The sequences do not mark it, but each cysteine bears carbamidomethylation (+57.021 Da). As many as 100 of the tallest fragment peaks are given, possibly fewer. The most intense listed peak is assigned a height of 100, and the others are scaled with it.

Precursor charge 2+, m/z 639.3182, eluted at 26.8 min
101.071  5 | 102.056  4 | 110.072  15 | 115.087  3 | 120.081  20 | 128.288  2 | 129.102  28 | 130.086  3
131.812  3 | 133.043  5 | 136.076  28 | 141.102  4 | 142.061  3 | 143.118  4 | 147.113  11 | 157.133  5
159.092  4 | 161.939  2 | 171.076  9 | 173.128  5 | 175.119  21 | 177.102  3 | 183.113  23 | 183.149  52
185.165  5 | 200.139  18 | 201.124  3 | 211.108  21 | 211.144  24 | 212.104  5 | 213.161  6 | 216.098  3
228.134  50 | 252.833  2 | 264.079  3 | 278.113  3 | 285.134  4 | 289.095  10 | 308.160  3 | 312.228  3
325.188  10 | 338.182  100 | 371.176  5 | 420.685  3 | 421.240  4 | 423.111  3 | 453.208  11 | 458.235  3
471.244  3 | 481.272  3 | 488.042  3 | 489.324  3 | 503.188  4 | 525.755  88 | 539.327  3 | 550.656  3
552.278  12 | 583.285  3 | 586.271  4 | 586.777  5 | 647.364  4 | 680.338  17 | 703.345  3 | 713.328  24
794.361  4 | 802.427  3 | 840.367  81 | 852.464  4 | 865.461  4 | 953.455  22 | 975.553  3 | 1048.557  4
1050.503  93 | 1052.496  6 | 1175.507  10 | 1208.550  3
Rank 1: LNPLCQVDYR
Confidence: confident
Other candidates: -
Modifications: only the fixed ones; Chemical formula: C55H88N16O17S; Matched intensity: 73%; Cleavages seen: 8 of 9
What each peak is: 101.071 immonium Q, 133.043 immonium C(cam), 136.076 immonium Y, 175.119 y1, 183.149 internal PL-CO, 200.139 a2, 211.108 b2-NH3, 211.144 internal PL, 212.104 internal NP, 228.134 b2, 289.095 internal CQ, 308.160 b3-NH3, 325.188 b3, 338.182 y2, 371.176 internal PLC, 420.685 y6²⁺, 421.240 b4-NH3, 453.208 y3, 525.755 y8²⁺, 552.278 y4, 680.338 y5, 713.328 internal PLCQVD, 840.367 y6, 953.455 y7, 1050.503 y8

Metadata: The sample analysed here came from Homo sapiens. Sample details: run type: fraction series; strain: Hep3B; material: cells; health: hepatocellular carcinoma; method: Q Exactive, data-dependent LC-MS/MS; fraction: fraction 7. Peptide fragmentation: HCD.